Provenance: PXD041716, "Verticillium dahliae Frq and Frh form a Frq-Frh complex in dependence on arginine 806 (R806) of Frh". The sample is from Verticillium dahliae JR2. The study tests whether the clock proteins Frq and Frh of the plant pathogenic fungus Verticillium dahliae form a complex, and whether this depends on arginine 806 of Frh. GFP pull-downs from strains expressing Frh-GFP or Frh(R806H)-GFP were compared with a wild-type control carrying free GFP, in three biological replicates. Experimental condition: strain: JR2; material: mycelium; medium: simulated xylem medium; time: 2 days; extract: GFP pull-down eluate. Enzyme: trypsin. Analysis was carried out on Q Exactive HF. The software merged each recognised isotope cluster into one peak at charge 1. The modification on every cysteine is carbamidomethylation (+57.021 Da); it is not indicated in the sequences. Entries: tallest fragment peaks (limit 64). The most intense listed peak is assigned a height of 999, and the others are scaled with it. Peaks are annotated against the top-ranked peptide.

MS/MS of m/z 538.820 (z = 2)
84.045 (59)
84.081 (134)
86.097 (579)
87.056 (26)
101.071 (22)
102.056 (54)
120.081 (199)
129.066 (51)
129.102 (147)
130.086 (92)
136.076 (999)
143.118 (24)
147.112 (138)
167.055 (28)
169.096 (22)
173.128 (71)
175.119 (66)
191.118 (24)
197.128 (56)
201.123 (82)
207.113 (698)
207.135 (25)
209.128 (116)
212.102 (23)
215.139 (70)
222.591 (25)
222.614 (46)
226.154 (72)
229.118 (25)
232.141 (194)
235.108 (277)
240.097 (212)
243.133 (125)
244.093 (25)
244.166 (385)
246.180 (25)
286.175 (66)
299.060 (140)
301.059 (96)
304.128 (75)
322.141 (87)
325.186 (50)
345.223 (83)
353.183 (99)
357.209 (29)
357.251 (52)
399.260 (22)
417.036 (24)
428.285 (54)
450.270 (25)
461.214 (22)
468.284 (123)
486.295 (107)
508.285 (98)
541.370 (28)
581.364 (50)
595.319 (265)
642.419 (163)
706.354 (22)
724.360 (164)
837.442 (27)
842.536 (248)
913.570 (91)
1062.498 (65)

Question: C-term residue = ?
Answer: Residue: lysine (K).

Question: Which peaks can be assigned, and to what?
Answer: 136.076 [Imm-Y], 207.113 [a2], 86.097 [Imm-L/I], 244.166 [y2], 235.108 [b2], 842.536 [y8], 642.419 [y6], 129.102 [y1-H2O], 147.112 [y1], 84.081 [Imm-K-NH3], 130.086 [y1-NH3], 913.570 [y9], 322.141 [b3], 201.123 [internal SL], 304.128 [b3-H2O], 226.154 [y2-H2O], 173.128 [internal SL-CO], 215.139 [internal LT], 286.175 [internal TLA], 197.128 [internal LT-H2O], 428.285 [y4], 357.251 [y3], 541.370 [y5], 399.260 [internal LTLA]

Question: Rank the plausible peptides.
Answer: YASLTLALPK (prob. 0.99)

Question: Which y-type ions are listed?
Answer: y1, y2, y3, y4, y5, y6, y8 and y9.

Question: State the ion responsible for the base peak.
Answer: The annotation at m/z 136.076 is Imm-Y, which stands for the immonium ion of tyrosine.

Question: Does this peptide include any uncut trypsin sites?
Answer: Count: 0.

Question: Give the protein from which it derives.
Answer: Dihydroneopterin aldolase/epimerase domain-containing protein (BJF96_g7535, A0A2J8BWV5), residues 139 to 148.